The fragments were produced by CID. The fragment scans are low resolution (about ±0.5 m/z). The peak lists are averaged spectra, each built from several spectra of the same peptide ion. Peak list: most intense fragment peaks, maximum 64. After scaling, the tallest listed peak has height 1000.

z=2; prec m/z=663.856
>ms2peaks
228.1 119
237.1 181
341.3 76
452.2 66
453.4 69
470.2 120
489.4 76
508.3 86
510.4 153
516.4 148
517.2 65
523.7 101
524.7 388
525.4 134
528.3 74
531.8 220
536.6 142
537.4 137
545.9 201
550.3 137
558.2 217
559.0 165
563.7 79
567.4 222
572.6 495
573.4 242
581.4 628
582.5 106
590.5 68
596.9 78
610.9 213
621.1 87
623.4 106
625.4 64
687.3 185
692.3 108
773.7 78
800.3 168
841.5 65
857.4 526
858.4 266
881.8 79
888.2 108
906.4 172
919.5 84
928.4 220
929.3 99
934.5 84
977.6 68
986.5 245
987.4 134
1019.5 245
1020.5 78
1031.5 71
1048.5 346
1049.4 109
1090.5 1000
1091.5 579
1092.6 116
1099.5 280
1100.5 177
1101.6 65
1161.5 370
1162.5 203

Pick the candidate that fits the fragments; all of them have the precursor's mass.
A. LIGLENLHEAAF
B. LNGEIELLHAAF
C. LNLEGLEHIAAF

The answer is LNLEGLEHIAAF, option C. b and y ions matched in the spectrum: 10 for A, 12 for B and 19 for C.

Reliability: firm, 99%
Peak assignments: b2 at 228.1, y2 at 237.1, b3 at 341.3, b4-H2O at 452.2, b4 at 470.2, b9++ at 510.4, b10++ at 545.9, y10++ at 550.3, y5 at 558.2, b11++ at 581.4, y6 at 687.3, y7 at 800.3, y8 at 857.4, y8 M+1 at 858.4, b8 at 906.4, y9 at 986.5, y9 M+1 at 987.4, b9 at 1019.5, b9 M+1 at 1020.5, b10 at 1090.5, b10 M+1 at 1091.5, y10 at 1099.5, y10 M+1 at 1100.5, b11 at 1161.5, b11 M+1 at 1162.5